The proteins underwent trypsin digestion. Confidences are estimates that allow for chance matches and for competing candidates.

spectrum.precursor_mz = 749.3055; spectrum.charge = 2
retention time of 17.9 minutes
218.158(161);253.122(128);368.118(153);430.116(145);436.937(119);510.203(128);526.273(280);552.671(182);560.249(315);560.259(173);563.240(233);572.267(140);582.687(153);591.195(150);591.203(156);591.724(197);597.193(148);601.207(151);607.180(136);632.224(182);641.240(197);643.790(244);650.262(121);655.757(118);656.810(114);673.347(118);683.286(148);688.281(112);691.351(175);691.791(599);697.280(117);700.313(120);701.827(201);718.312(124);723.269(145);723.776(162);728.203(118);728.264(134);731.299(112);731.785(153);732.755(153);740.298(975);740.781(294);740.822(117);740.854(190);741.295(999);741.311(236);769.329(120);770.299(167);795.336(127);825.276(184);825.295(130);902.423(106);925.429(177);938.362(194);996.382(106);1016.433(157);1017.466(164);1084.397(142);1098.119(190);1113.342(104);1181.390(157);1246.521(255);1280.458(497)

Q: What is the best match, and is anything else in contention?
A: DHDNDNNLY[Phospho]VAK (99%)

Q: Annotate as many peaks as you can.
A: b3 = 368.12 | y4 = 560.25 | b9-NH3²⁺ = 582.69 | b9²⁺ = 591.20 | b5 = 597.19 | b10-NH3²⁺ = 632.22 | y11-NH3²⁺ = 683.29 | y11²⁺ = 691.79 | prec-H3PO4²⁺ = 700.31 | prec-H2O²⁺ = 740.30 | prec-NH3²⁺ = 740.78 | b7 = 825.28 | b8 = 938.36 | y8 = 1016.43 | b9 = 1181.39 | b10 = 1280.46

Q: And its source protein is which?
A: Histone-lysine N-methyltransferase KMT5B (KMT5B, Q4FZB7), residues 750 to 761.

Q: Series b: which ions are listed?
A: b3, b5, b7, b8, b9 and b10.

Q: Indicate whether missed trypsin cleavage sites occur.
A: Missed cleavages: none.